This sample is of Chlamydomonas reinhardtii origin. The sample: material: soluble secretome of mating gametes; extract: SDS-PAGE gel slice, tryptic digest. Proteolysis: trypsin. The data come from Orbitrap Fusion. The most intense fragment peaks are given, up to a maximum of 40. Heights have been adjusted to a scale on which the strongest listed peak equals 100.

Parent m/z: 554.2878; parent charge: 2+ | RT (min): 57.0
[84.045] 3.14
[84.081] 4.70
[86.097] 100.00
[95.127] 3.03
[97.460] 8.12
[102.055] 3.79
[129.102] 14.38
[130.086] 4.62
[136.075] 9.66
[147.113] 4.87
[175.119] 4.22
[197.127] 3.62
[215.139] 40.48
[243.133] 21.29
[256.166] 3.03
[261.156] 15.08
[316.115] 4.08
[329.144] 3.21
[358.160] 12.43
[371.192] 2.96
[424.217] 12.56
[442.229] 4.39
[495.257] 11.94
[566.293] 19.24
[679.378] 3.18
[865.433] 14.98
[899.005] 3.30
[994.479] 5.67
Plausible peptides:
1. LEDAIAAYNK (firm, 99%)
Mods: none
Calculated monoisotopic mass: 1106.5608 Da
Precursor mass error: +0.2 ppm
Share of listed intensity explained: 91%
Bond coverage: 9 of 9
From protein: STI1 domain-containing protein (CHLRE_03g189950v5, A0A2K3DY96)
Order taken from the database: none
Peak annotations: y1 +K at 147.113, y2 +N at 261.156, y3 +Y at 424.217, y4 +A at 495.257, y5 +A at 566.293, y6 +I at 679.378, y8 +DA at 865.433, y9 +E at 994.479, b2 +LE at 243.133, b3 +D at 358.160, y1-H2O at 129.102, y1-NH3 at 130.086, a2 at 215.139, AIA internal at 256.166, EDA internal at 316.115, DAIA internal at 371.192, immonium E-H2O at 84.045, immonium K-NH3 at 84.081, immonium L/I at 86.097, immonium E at 102.055, immonium Y at 136.075